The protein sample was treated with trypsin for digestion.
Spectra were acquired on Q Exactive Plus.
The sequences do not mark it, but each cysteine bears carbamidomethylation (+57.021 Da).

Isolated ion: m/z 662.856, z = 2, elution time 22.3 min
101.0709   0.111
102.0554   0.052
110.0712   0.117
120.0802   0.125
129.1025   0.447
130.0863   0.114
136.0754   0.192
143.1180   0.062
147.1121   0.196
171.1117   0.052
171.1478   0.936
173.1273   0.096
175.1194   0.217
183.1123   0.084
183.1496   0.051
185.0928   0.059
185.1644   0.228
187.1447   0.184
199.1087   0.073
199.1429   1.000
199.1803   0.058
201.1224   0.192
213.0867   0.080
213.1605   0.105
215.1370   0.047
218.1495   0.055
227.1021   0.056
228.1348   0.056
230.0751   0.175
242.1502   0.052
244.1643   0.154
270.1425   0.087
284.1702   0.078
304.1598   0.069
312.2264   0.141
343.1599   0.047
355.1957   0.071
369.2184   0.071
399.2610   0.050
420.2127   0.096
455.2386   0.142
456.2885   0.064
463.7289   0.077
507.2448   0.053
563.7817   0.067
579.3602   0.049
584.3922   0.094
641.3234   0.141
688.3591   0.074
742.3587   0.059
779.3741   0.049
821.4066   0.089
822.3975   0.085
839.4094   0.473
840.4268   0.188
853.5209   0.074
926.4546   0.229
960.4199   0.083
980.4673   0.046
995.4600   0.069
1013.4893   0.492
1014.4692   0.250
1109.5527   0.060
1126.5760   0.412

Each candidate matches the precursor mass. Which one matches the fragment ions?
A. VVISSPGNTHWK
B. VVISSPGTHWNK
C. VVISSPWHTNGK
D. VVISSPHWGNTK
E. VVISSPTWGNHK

It's E: VVISSPTWGNHK.

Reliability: 99%
Labelled peaks: H immonium at 110.0712; y1-18 at 129.1025; y1-17 at 130.0863; y1 at 147.1121; int PT-28 at 171.1117; a2 at 171.1478; int IS-28 at 173.1273; int IS-18 at 183.1123; int SP at 185.0928; int VI-28 at 185.1644; int PT at 199.1087; b2 at 199.1429; int IS at 201.1224; int VI at 213.1605; y2 at 284.1702; b3 at 312.2264; b4 at 399.2610; y7^2 at 420.2127; y4 at 455.2386; y8^2 at 463.7289; y9^2 at 507.2448; y10^2 at 563.7817; y5 at 641.3234; y6 at 742.3587; y7-18 at 821.4066; y7-17 at 822.3975; y7 at 839.4094; y8 at 926.4546; y9-18 at 995.4600; y9 at 1013.4893; y10-17 at 1109.5527; y10 at 1126.5760